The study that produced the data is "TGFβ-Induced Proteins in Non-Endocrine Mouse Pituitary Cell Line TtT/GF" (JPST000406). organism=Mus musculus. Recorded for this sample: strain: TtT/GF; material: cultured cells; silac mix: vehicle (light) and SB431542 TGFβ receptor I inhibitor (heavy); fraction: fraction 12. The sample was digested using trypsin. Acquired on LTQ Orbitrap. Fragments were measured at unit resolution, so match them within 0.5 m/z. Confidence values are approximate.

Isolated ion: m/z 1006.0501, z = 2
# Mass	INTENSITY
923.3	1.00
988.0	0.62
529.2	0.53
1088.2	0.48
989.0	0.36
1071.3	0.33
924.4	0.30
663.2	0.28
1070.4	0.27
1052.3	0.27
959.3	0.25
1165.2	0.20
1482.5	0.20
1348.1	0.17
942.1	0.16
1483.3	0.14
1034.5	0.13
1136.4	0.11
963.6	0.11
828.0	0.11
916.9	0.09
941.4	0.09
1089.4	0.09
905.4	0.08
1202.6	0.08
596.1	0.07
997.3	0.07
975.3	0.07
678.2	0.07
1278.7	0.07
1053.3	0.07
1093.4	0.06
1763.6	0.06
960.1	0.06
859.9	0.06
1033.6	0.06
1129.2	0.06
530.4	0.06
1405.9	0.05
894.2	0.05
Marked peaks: 923.3 = y_8 | 529.2 = y_5 | 1088.2 = b_10 | 1071.3 = b_10-17 | 924.4 = y_8 isotope | 663.2 = y_6 | 1070.4 = b_10-18 | 1052.3 = y_9 | 959.3 = b_9 | 1165.2 = y_10 | 1482.5 = b_13 | 828.0 = b_8-18 | 941.4 = b_9-18 | 1089.4 = b_10 isotope | 905.4 = y_8-18 | 1278.7 = y_11 | 1053.3 = y_9 isotope | 1763.6 = b_16 | 960.1 = b_9 isotope
Proposed peptides:
- VNTFSALLLEPYK[Label:13C(6)]PPSTQ - 90%
Elemental formula: C87[13C]6H145N21O28
Calculated mass: 2010.0769 Da
Precursor error: +4.3 ppm
Share of listed intensity explained: 64%
Organism: Mus musculus
Measured neutral mass: 2010.086 Da
Order taken from the database: V1-L7, P11-Y12, P14-S16, T17-Q18